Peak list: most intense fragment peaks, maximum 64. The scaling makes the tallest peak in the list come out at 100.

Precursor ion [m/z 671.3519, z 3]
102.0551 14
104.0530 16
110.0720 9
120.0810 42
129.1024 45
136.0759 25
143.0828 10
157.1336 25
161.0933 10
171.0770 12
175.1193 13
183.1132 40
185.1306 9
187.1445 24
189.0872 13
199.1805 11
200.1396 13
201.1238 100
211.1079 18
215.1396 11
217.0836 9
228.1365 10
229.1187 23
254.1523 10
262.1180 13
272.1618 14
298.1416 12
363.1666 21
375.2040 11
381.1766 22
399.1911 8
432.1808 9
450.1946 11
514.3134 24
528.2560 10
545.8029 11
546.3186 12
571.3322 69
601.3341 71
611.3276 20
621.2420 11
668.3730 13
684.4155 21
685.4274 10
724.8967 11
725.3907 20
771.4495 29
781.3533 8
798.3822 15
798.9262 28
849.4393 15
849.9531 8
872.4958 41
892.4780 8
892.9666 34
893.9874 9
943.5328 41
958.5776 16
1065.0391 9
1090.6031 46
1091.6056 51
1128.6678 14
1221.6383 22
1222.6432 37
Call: EVSTFNLMFATSIGPGGKR (0.99)
Mass error: +7.0 ppm; Cleavages seen: 10 of 18
Peak assignments: a1 = 102.0551, imm(M) = 104.0530, imm(F) = 120.0810, internal ST-CO = 161.0933, internal ST-H2O = 171.0770, y1 = 175.1193, internal ST = 189.0872, internal NL-CO = 200.1396, a2 = 201.1238, b2-H2O = 211.1079, internal NL = 228.1365, b2 = 229.1187, internal FN = 262.1180, b3-H2O = 298.1416, internal TFN = 363.1666, internal FNL = 375.2040, b4-H2O = 399.1911, y5 = 514.3134, y11^2 = 545.8029, y6 = 571.3322, y12^2 = 611.3276, y7 = 684.4155, y8 = 771.4495, y9 = 872.4958, y10 = 943.5328, y11 = 1090.6031, y11 13C = 1091.6056, y12 = 1221.6383

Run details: Species listed for the study: Nitratidesulfovibrio vulgaris str. Hildenborough and Methanococcus maripaludis S2. Recorded for this sample: treatment: monoculture; material: whole cells; medium: CCMA medium, anaerobic, 37 °C; time: stationary phase. Proteolytic enzyme: trypsin. The instrument in this experiment was Orbitrap Exploris 480; ions were fragmented by HCD.